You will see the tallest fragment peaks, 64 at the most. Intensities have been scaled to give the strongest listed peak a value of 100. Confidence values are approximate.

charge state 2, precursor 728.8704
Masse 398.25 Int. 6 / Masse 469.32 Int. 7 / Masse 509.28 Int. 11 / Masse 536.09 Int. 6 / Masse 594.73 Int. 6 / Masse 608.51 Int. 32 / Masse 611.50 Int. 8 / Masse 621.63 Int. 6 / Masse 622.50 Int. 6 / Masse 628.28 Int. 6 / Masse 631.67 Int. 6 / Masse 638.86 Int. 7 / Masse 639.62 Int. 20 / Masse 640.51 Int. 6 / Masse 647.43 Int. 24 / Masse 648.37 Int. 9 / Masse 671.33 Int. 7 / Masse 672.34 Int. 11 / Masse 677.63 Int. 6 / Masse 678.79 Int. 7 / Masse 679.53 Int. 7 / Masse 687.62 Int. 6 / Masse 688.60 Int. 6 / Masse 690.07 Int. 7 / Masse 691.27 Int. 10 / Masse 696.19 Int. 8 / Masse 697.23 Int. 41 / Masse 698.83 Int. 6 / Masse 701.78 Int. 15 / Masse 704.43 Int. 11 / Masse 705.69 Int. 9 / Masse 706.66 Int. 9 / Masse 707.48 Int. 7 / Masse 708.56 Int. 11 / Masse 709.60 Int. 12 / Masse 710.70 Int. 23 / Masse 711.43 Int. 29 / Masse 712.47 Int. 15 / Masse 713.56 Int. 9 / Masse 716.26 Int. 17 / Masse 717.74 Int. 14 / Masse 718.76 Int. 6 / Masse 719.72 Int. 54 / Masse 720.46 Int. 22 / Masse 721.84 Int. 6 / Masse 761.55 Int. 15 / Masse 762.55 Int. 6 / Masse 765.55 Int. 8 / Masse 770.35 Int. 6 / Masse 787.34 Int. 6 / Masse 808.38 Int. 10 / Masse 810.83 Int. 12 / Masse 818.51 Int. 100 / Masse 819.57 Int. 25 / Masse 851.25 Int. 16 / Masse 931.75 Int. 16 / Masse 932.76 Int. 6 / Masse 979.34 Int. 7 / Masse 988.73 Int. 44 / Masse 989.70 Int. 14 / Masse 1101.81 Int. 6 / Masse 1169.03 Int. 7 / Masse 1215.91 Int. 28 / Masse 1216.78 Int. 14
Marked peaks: 647.43 is y7, 704.43 is y8, 761.55 is y9, 818.51 is y10, 931.75 is y11, 988.73 is y12, 1101.81 is y13, 1215.91 is y15, 608.51 is y15++, 469.32 is b5, 639.62 is b7, 810.83 is b10, 687.62 is y8-NH3, 621.63 is b7-H2O, 678.79 is b8-H2O, 679.53 is b8-NH3, 611.50 is a7, 719.72 is precursor-H2O++, 640.51 is b7 iso1, 648.37 is y7 iso1, 762.55 is y9 iso1, 819.57 is y10 iso1, 932.76 is y11 iso1, 989.70 is y12 iso1, 1216.78 is y15 iso1
Matches:
1. LQGGLGIGGGPGGM[+15.9949]GGR [firm, 99%]
Elemental formula: C59H101N21O20S
Error: +0.7 ppm
Explained intensity: 54%
Bonds covered: 8 of 16
Precursor neutral mass: 1455.726 Da
Order not shown by the fragments: L1-Q2, P11-R17

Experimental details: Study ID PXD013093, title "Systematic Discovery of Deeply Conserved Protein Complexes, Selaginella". The sample derives from Selaginella moellendorffii. Sample details: run type: fraction series; material: green tissue; extract: native protein extract, size exclusion chromatography; fraction: SEC fraction 12. Proteins were cut into peptides with trypsin. Measurements were performed with Orbitrap Fusion Lumos as the instrument. The fragment scans are low resolution (about ±0.5 m/z).